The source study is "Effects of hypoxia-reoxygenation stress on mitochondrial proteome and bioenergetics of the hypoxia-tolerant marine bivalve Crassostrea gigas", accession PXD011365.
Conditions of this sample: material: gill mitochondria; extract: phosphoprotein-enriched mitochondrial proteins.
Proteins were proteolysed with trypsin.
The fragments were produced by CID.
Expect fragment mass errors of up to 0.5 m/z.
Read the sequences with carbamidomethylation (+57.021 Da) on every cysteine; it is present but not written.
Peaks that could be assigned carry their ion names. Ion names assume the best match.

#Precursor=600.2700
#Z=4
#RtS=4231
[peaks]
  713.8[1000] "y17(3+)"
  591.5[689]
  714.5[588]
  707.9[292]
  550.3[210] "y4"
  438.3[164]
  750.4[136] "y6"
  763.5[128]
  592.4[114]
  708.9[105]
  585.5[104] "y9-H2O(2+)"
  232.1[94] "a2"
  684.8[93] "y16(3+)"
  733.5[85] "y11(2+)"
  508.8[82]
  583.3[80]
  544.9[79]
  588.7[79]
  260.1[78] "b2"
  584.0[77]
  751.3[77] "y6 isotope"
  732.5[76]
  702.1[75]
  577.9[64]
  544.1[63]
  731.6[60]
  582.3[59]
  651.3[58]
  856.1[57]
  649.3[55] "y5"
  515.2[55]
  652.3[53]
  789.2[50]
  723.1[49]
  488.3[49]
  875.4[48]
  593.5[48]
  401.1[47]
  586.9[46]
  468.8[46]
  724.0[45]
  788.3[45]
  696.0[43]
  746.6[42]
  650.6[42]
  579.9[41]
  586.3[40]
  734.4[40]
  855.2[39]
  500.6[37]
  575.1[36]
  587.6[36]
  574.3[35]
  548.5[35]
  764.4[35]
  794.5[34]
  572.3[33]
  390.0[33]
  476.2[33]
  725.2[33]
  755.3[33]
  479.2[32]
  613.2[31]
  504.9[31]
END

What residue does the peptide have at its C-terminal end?
Arginine, i.e. R.

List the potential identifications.
CVSTLKDEYDNHWTVTNCR
How sure: 99%

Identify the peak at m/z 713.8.
The ion at m/z 713.8 is y17(3+), corresponding to the last 17 residues (STLKDEYDNHWTVTNCR), charge 3+.